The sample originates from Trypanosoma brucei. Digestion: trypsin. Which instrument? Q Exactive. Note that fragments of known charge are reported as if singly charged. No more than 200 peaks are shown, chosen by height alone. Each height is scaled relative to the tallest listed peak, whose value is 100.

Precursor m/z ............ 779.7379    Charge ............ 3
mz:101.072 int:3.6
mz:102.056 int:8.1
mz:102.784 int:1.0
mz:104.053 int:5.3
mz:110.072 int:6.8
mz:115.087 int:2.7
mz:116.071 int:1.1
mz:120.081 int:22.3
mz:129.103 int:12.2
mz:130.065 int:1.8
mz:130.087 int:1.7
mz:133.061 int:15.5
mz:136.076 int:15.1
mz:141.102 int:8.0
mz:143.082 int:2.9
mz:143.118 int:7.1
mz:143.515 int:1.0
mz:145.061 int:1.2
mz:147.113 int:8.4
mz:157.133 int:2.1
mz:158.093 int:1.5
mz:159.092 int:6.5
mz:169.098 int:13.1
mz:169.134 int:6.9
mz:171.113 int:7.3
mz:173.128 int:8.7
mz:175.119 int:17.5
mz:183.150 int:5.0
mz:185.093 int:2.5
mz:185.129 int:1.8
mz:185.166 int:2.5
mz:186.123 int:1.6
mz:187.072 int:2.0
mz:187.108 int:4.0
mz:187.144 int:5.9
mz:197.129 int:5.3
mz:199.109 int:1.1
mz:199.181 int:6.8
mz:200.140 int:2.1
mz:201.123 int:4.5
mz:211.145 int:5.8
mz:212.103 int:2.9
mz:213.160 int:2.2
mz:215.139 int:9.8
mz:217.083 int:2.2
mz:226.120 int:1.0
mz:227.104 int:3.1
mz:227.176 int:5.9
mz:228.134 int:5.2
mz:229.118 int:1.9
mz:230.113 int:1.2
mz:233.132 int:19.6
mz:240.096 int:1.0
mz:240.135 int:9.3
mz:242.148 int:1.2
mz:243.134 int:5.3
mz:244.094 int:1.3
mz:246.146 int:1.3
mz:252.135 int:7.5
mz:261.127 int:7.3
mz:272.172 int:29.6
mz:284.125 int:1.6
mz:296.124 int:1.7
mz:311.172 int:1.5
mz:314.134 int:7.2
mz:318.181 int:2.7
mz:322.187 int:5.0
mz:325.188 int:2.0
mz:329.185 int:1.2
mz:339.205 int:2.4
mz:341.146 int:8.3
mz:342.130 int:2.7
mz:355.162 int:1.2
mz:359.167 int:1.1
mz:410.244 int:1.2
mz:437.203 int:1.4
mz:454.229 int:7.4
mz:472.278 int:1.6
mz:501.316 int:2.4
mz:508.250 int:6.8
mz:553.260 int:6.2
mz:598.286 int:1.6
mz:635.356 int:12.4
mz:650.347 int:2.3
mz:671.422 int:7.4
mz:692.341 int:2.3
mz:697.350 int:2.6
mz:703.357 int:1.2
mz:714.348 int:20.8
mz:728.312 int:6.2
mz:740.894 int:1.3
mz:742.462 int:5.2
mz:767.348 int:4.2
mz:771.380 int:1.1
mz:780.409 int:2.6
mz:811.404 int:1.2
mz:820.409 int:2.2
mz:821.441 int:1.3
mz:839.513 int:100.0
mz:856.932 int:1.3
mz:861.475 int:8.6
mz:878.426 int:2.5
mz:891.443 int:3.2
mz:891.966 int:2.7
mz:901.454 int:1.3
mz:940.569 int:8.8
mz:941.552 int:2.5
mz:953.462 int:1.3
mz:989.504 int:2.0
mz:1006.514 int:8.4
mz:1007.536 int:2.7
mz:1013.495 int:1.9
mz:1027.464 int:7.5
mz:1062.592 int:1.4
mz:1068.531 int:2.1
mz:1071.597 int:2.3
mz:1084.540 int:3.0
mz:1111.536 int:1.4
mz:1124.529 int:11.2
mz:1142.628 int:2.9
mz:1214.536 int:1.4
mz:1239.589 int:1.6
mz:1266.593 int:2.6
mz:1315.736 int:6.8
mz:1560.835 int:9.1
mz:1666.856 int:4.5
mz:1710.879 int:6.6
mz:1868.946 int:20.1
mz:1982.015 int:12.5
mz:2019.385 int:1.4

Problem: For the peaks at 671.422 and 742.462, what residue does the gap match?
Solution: Taking the difference yields 71.040, in agreement with alanine (A), residue mass 71.037.

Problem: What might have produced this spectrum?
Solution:
  M[Oxidation]LPENLPTDPAAMTPAAVAAALR | 99%

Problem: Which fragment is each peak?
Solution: 102.056 = imm E | 104.053 = imm M | 158.093 = y1-NH3 | 175.119 = y1 | 197.129 = b2-CH4SO | 233.132 = a2 | 240.135 = int PAA | 242.148 = int AAV | 261.127 = b2 | 284.125 = int DPA | 296.124 = int PTD-H2O | 314.134 = int PTD | 325.188 = int NLP | 339.205 = int PAAV | 341.146 = int PEN | 355.162 = int DPAA | 410.244 = int PAAVA | 454.229 = int LPEN | 501.316 = y5 | 553.260 = int PTDPAA | 650.347 = b6-CH4SO | 671.422 = y7 | 714.348 = b6 | 742.462 = y8 | 811.404 = b7 | 839.513 = y9 | 940.569 = y10 | 1027.464 = b9 | 1071.597 = y11 | 1124.529 = b10 | 1142.628 = y12 | 1266.593 = b12